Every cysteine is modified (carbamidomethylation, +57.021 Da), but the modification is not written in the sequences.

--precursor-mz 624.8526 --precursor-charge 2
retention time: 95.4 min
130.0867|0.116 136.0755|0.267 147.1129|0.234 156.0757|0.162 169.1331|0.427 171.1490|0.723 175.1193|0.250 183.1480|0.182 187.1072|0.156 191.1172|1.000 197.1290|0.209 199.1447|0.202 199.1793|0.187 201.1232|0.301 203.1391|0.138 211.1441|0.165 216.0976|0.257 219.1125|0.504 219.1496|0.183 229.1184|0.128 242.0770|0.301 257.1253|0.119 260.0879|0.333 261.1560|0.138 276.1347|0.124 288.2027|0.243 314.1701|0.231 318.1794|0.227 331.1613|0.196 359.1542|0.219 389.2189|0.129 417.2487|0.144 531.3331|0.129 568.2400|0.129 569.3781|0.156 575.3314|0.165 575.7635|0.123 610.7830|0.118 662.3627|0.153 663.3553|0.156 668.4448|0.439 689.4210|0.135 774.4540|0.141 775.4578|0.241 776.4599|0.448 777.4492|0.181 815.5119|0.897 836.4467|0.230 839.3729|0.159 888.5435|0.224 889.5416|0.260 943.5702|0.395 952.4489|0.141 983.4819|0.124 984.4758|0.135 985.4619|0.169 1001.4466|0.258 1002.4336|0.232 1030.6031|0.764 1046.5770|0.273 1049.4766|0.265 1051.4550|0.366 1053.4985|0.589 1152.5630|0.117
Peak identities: y2 at 203.1391, y5 at 569.3781, y6 at 668.4448, y7 at 815.5119, y8 at 943.5702, y9 at 1030.6031, b2 at 219.1125, b7 at 836.4467, b9 at 1046.5770, a2 at 191.1172
First choice: AFSQFVRPLIA (99%)
Elemental formula: C60H93N15O14
Calculated mass: 1247.7026 Da
Error: -9.6 ppm
Precursor neutral mass: 1247.691 Da
Specificity: one end was not made by the enzyme

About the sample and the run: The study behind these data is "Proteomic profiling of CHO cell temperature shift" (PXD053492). Sample: Cricetulus griseus. Recorded for this sample: strain: CHO-K1 (monoclonal antibody producing); material: cells; medium: SFM-II; treatment: temperature shift to 31 °C. Cleavage enzyme: trypsin. The mass spectrometer used was Orbitrap Eclipse, with HCD as the fragmentation method.